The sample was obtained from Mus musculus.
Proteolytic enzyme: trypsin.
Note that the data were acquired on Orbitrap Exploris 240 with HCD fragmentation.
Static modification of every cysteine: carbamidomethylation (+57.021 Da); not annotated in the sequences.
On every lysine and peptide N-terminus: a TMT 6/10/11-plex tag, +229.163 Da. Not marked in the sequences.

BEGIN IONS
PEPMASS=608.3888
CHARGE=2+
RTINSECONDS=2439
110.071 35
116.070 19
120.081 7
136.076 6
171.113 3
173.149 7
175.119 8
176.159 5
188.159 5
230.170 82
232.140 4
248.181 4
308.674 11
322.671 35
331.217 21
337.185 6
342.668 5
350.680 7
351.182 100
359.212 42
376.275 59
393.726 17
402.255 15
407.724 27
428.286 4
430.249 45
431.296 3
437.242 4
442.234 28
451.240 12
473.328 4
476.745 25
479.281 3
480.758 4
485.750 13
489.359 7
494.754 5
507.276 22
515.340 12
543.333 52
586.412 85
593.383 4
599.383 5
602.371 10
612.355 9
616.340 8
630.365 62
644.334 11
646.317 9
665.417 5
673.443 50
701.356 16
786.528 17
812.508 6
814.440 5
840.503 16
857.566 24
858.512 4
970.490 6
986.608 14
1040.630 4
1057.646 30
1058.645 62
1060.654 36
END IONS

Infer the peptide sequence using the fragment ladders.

With m/z 608.3888 and charge 2+, the precursor has a neutral mass of 1214.763 Da.

y ladder (C-terminus first), start = water + proton (19.018):
y1 376.275: +357.257 = K(+229.16)
y2 489.359: +113.084 = L/I
y3 586.412: +97.053 = P
y4 673.443: +87.031 = S
y5 786.528: +113.085 = L/I
y6 857.566: +71.038 = A
The whole peptide (MH+) lies 358.20 above the last y ion, matching E with the terminal +229.16

b series, read from the N-terminus, beginning at a proton (1.007):
b1 359.212: +358.205 = E with the terminal +229.16
b2 430.249: +71.037 = A
b3 543.333: +113.084 = L/I
b4 630.365: +87.032 = S
b6 840.503: +210.138 = a gap consistent with L/I + P
Mass difference, last b ion to MH+ minus H2O: 357.26 = K(+229.16)

For the matched peptide, EALSPIK, the calculated mass is 1214.764 Da. The ladders do not distinguish L from I.

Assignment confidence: very high
Fragment annotation: 586.41: y3 | 230.17: intact tag | 630.37: b4 | 376.28: y1 | 543.33: b3 | 673.44: y4 | 430.25: b2 | 359.21: b1 | 857.57: y6 | 331.22: a1 | 786.53: y5 | 840.50: b6 | 402.26: a2 | 515.34: a3 | 602.37: a4 | 612.36: b4-H2O | 489.36: y2 | 812.51: a6 | 599.38: precursor-H2O++